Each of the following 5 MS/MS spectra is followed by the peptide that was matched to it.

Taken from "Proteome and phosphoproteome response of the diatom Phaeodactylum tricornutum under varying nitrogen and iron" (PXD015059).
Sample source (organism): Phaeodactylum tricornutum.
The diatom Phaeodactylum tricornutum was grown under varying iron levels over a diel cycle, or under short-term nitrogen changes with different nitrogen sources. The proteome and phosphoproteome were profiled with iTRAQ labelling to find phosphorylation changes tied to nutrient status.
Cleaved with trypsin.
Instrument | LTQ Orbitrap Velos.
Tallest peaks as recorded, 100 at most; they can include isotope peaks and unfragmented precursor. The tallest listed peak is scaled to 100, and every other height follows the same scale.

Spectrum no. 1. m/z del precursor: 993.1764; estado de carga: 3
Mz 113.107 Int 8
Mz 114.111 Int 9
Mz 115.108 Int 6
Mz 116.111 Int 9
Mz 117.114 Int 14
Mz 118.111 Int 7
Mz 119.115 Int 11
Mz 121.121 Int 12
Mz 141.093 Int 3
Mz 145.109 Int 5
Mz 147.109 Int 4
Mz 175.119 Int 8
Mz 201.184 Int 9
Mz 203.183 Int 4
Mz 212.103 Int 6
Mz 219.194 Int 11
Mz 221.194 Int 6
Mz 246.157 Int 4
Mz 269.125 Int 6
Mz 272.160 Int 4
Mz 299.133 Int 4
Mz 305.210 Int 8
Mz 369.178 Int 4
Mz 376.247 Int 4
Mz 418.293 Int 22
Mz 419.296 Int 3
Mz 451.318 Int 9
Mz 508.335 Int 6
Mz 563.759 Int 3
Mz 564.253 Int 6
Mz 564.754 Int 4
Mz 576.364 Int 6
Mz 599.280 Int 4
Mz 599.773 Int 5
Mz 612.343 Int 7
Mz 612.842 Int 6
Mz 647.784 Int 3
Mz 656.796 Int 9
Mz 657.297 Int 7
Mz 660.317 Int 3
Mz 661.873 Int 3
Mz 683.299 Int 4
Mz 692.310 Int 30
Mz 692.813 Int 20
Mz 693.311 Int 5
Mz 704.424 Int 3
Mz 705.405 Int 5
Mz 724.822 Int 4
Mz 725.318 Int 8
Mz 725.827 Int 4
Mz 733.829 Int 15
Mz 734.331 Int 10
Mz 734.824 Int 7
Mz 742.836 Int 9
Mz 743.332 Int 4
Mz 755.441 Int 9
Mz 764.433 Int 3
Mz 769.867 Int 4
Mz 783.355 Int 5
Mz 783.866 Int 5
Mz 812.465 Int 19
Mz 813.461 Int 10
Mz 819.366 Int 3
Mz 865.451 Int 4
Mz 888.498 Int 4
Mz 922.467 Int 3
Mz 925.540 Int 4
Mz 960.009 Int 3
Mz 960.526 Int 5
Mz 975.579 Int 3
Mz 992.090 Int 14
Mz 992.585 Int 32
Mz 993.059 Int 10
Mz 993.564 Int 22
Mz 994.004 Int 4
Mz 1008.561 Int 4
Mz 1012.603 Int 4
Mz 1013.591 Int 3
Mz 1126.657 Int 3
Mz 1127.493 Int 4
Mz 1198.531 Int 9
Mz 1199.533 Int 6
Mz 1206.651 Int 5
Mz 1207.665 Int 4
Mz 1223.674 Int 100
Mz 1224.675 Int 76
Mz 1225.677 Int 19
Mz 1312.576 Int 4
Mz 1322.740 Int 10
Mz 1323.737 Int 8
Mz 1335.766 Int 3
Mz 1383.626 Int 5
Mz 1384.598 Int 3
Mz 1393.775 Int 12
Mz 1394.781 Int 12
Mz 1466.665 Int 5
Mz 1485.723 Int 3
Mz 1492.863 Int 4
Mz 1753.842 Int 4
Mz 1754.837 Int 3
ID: (+304.21)-LGTQ(+0.98)C(+57.02)M(+15.99)DANATVAVPNSLGPGELLAR picked at isotope +1, 0.85
Calculated mass: 2975.4999 Da
Matched intensity: 56%
Neutral mass: 2976.507 Da (M+1 peak)
Order taken from the database: G2-T3, M6-D7, P15-S17, P20-L24
Fragment annotation:
  175.12 y1+
  246.16 y2+
  755.44 y7+
  812.47 y8+
  925.54 y9+
  1223.67 y12+
  612.34 y12++
  1322.74 y13+
  661.87 y13++
  1393.78 y14+
  1492.86 y15+
  418.29 b1+
  576.36 b3+
  705.41 b4+
  865.45 b5+
  1127.49 b7+
  1198.53 b8+
  1312.58 b9+
  1383.63 b10+
  1753.84 b14+
  1206.65 y12-NH3+
  1466.67 b11-H2O+
  212.10 PN internal
  272.16 ATV internal
  299.13 PNS internal
  305.21 tag ion
  113.11 reporter ion
  114.11 reporter ion
  115.11 reporter ion
  116.11 reporter ion
  117.11 reporter ion
  118.11 reporter ion
  119.12 reporter ion
  121.12 reporter ion
  419.30 b1+ isotope
  612.84 y12++ isotope
  813.46 y8+ isotope
  1199.53 b8+ isotope
  1224.68 y12+ isotope
  1225.68 y12+ 2nd isotope
  1323.74 y13+ isotope
  1394.78 y14+ isotope
  1754.84 b14+ isotope

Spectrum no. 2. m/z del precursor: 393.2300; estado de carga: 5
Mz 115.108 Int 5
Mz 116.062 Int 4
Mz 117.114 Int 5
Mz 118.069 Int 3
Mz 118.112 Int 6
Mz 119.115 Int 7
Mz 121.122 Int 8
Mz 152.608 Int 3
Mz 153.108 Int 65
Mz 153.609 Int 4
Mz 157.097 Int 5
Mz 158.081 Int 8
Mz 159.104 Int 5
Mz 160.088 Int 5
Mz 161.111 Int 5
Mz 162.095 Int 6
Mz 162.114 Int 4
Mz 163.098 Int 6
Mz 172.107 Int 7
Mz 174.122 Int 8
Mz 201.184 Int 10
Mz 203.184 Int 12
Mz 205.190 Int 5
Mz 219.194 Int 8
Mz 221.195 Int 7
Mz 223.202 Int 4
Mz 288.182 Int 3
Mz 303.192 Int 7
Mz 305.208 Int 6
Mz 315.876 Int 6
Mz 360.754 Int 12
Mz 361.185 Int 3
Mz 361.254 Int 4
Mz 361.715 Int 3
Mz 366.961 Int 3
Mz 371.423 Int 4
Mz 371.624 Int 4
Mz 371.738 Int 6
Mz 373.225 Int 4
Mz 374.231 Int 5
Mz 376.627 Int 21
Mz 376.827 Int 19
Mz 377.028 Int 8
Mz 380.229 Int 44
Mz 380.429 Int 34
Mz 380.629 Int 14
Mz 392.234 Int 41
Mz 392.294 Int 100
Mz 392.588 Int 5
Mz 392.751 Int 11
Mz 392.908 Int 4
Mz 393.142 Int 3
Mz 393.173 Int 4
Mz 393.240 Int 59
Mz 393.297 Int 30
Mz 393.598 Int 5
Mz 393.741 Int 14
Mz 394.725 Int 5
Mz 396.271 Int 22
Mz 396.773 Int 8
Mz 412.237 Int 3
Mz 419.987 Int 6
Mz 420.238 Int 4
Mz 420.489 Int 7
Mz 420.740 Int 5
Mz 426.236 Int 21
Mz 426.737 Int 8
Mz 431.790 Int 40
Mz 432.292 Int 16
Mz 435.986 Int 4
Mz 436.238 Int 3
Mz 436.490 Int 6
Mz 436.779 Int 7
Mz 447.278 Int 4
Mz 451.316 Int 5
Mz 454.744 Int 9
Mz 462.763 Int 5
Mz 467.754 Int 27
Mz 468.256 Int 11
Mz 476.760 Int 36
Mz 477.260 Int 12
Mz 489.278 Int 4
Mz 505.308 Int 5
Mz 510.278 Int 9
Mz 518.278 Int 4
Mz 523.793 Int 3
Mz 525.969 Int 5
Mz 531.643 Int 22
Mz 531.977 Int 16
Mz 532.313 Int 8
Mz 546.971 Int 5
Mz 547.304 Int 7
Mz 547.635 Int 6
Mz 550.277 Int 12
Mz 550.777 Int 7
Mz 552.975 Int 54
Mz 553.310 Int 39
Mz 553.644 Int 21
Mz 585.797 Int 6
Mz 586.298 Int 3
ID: (+304.21)-NRFETM(+15.99)AALRK(+304.21) picked at isotope +1, 0.99
Calculated mass: 1960.1138 Da
Matched intensity: 32%
Neutral mass: 1961.114 Da (M+1 peak)
Order taken from the database: N1-R2, L9-R10
Fragment annotation:
  451.32 y1+
  360.75 y3++
  396.27 y4++
  431.79 y5++
  505.31 y6++
  288.18 b2++
  361.72 b3++
  426.24 b4++
  476.76 b5++
  550.28 b6++
  585.80 b7++
  467.75 b5-H2O++
  380.23 precursor-CH4SO^5
  115.11 reporter ion
  117.11 reporter ion
  118.11 reporter ion
  119.12 reporter ion
  121.12 reporter ion
  361.25 y3++ isotope
  380.43 precursor-CH4SO^5 isotope
  380.63 precursor-CH4SO^5 2nd isotope
  396.77 y4++ isotope
  426.74 b4++ isotope
  432.29 y5++ isotope
  468.26 b5-H2O++ isotope
  477.26 b5++ isotope
  550.78 b6++ isotope
  586.30 b7++ isotope

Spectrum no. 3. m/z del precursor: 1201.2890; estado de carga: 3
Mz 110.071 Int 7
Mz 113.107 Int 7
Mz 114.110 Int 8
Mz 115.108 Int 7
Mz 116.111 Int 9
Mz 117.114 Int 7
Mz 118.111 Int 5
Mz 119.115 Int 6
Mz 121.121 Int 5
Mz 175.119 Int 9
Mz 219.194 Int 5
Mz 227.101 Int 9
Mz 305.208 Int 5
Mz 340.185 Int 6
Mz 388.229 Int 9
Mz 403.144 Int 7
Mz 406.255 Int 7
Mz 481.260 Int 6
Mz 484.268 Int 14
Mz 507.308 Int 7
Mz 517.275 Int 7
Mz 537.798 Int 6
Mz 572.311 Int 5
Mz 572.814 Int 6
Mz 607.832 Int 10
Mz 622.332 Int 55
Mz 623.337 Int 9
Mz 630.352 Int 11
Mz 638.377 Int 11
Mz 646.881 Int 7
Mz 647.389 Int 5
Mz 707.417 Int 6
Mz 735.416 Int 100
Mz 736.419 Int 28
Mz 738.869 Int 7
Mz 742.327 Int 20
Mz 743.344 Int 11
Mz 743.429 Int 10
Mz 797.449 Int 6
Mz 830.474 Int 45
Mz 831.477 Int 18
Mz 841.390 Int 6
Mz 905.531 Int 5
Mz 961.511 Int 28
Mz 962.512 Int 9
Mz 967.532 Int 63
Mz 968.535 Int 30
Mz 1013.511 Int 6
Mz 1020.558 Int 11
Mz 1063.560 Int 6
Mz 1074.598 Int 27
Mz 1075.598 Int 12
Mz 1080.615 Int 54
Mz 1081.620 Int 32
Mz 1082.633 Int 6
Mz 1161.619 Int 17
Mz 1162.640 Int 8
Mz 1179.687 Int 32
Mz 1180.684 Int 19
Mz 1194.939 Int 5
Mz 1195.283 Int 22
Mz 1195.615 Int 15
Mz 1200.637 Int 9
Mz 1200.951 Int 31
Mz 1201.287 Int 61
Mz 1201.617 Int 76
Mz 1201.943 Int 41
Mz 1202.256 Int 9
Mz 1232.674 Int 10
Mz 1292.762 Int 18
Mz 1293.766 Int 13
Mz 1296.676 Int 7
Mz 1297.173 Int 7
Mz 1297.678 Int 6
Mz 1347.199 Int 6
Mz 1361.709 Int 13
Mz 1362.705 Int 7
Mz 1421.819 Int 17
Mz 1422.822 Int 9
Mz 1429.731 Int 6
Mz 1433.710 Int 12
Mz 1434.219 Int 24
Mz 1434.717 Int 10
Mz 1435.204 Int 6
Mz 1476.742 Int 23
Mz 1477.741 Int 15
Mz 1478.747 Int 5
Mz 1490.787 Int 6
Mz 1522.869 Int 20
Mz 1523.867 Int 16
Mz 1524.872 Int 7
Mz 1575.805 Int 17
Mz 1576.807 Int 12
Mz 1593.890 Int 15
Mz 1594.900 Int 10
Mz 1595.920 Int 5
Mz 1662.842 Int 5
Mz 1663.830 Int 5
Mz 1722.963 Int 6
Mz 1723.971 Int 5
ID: (+304.21)-TTDIPELSAQ(+0.98)DVSSEEATELVIHSLLENVR picked at isotope +1, 0.90
Calculated mass: 3599.8361 Da
Matched intensity: 87%
Neutral mass: 3600.845 Da (M+1 peak)
Order taken from the database: P5-E6, S14-E15, N28-V29
Fragment annotation:
  175.12 y1+
  388.23 y3+
  517.28 y4+
  630.35 y5+
  743.43 y6+
  830.47 y7+
  967.53 y8+
  484.27 y8++
  1080.62 y9+
  1179.69 y10+
  1292.76 y11+
  646.88 y11++
  1421.82 y12+
  1522.87 y13+
  1593.89 y14+
  797.45 y14++
  1722.96 y15+
  1013.51 y18++
  1433.71 y26++
  406.26 b1+
  507.31 b2+
  622.33 b3+
  735.42 b4+
  961.51 b6+
  1074.60 b7+
  1161.62 b8+
  1232.67 b9+
  1361.71 b10+
  1476.74 b11+
  1575.81 b12+
  1662.84 b13+
  1429.73 b24++
  1162.64 y10-NH3+
  638.38 y11-NH3++
  1194.94 precursor-H2O+++
  1195.28 precursor-NH3+++
  1200.95 precursor+++
  227.10 PE internal
  340.19 IPE internal
  403.14 SAQ(+0.98)D internal
  110.07 imm H
  113.11 reporter ion
  114.11 reporter ion
  115.11 reporter ion
  116.11 reporter ion
  117.11 reporter ion
  118.11 reporter ion
  119.12 reporter ion
  121.12 reporter ion
  623.34 b3+ isotope
  736.42 b4+ isotope
  831.48 y7+ isotope
  962.51 b6+ isotope
  968.54 y8+ isotope
  1075.60 b7+ isotope
  1081.62 y9+ isotope
  1180.68 y10+ isotope
  1195.62 precursor-NH3+++ isotope
  1201.29 precursor+++ isotope
  1201.62 precursor+++ 2nd isotope
  1201.94 precursor+++ 3rd isotope
  1293.77 y11+ isotope
  1362.71 b10+ isotope
  1422.82 y12+ isotope
  1434.22 y26++ isotope
  1434.72 y26++ 2nd isotope
  1477.74 b11+ isotope
  1478.75 b11+ 2nd isotope
  1523.87 y13+ isotope
  1524.87 y13+ 2nd isotope
  1576.81 b12+ isotope
  1594.90 y14+ isotope
  1723.97 y15+ isotope

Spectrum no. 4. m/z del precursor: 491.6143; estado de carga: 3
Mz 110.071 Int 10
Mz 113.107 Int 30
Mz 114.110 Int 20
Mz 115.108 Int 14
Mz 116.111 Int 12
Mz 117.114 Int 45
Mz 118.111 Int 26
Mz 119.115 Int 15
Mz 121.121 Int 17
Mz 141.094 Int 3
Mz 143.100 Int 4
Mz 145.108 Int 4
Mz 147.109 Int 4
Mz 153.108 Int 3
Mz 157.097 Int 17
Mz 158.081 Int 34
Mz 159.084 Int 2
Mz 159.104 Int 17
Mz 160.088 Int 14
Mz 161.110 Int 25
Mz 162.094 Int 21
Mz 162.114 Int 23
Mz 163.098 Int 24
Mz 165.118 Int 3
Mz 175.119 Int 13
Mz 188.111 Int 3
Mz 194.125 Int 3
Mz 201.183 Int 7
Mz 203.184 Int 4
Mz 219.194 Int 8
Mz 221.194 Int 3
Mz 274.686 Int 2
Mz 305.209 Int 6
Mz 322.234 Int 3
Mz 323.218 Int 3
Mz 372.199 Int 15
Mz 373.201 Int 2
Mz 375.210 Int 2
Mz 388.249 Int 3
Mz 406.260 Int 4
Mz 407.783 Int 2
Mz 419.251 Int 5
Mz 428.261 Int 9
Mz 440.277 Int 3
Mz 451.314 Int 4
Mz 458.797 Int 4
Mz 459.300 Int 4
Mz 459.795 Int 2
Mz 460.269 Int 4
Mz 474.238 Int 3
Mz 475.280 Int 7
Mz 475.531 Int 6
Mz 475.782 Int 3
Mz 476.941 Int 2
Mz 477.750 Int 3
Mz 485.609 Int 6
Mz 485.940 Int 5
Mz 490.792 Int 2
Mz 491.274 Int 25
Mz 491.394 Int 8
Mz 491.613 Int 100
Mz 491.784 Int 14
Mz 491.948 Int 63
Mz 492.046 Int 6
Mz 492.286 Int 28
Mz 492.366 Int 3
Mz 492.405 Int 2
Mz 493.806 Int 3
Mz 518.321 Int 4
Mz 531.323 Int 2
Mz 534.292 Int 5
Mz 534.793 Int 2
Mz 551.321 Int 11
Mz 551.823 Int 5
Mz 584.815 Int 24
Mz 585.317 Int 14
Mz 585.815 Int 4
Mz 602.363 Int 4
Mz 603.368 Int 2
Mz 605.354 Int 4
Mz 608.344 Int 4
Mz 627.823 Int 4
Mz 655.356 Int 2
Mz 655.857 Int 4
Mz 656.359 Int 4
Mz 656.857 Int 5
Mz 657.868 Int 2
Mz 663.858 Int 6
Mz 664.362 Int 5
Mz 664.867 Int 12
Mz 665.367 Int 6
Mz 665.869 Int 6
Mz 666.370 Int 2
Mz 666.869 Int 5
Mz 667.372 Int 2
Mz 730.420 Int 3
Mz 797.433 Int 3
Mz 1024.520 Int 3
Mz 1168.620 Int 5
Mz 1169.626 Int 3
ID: (+304.21)-NVSHQASGLVR picked at isotope +1, 0.85
Calculated mass: 1470.8210 Da
Matched intensity: 26%
Neutral mass: 1471.821 Da (M+1 peak)
Order taken from the database: S7-V10
Fragment annotation:
  175.12 y1+
  531.32 y5+
  602.36 y6+
  730.42 y7+
  477.75 y9++
  419.25 b1+
  518.32 b2+
  605.35 b3+
  485.61 precursor-NH3+++
  110.07 imm H
  305.21 tag ion
  113.11 reporter ion
  114.11 reporter ion
  115.11 reporter ion
  116.11 reporter ion
  117.11 reporter ion
  118.11 reporter ion
  119.12 reporter ion
  121.12 reporter ion
  485.94 precursor-NH3+++ isotope
  603.37 y6+ isotope

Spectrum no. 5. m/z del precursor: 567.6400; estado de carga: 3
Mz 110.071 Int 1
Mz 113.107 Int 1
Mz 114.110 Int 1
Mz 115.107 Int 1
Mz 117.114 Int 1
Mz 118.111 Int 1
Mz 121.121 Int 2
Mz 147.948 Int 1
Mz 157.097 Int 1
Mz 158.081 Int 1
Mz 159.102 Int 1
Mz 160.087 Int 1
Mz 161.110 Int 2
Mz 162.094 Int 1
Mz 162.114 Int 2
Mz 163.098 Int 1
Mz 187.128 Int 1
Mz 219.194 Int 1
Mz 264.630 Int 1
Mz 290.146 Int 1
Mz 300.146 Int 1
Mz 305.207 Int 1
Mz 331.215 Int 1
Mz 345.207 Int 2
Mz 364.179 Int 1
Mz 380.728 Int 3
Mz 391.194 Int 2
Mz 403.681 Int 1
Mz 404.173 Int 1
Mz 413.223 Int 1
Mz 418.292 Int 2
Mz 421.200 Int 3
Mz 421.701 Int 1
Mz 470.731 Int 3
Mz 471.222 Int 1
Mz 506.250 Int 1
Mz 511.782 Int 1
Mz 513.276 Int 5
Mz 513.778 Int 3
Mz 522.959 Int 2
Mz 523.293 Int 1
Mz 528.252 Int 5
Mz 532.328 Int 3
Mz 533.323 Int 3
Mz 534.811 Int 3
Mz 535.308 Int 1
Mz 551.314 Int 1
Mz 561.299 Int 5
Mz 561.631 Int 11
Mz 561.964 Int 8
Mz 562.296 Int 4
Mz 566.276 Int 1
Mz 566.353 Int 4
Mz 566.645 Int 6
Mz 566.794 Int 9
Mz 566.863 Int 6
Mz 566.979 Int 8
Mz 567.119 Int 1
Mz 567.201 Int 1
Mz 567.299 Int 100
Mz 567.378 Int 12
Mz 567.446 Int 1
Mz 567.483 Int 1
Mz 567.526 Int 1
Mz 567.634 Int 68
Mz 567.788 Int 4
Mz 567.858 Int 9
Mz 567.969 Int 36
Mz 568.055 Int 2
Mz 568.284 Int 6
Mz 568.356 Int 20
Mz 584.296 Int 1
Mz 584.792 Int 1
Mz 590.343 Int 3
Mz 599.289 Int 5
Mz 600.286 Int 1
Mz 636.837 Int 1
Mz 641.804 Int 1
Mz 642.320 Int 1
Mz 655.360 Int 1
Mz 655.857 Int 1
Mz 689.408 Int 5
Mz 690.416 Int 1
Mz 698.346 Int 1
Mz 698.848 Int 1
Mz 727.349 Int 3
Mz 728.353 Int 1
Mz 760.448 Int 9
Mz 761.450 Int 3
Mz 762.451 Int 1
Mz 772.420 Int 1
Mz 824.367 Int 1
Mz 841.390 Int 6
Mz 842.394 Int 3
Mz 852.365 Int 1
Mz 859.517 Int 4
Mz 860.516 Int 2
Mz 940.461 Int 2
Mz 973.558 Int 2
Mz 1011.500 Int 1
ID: (+304.21)-LN(+0.98)GVAVNQAHTRD picked at isotope +1, 0.90
Calculated mass: 1698.8956 Da
Matched intensity: 25%
Neutral mass: 1699.898 Da (M+1 peak)
Order taken from the database: R12-D13
Fragment annotation:
  290.15 y2+
  391.19 y3+
  528.25 y4+
  264.63 y4++
  599.29 y5+
  300.15 y5++
  727.35 y6+
  364.18 y6++
  841.39 y7+
  421.20 y7++
  940.46 y8+
  470.73 y8++
  1011.50 y9+
  506.25 y9++
  584.30 y11++
  641.80 y12++
  418.29 b1+
  533.32 b2+
  590.34 b3+
  689.41 b4+
  760.45 b5+
  859.52 b6+
  973.56 b7+
  655.36 b10++
  824.37 y7-NH3+
  561.30 precursor-H2O+++
  561.63 precursor-NH3+++
  157.10 GV internal
  110.07 imm H
  113.11 reporter ion
  114.11 reporter ion
  115.11 reporter ion
  117.11 reporter ion
  118.11 reporter ion
  121.12 reporter ion
  421.70 y7++ isotope
  561.96 precursor-NH3+++ isotope
  562.30 precursor-NH3+++ 2nd isotope
  655.86 b10++ isotope
  690.42 b4+ isotope
  728.35 y6+ isotope
  761.45 b5+ isotope
  762.45 b5+ 2nd isotope
  842.39 y7+ isotope
  860.52 b6+ isotope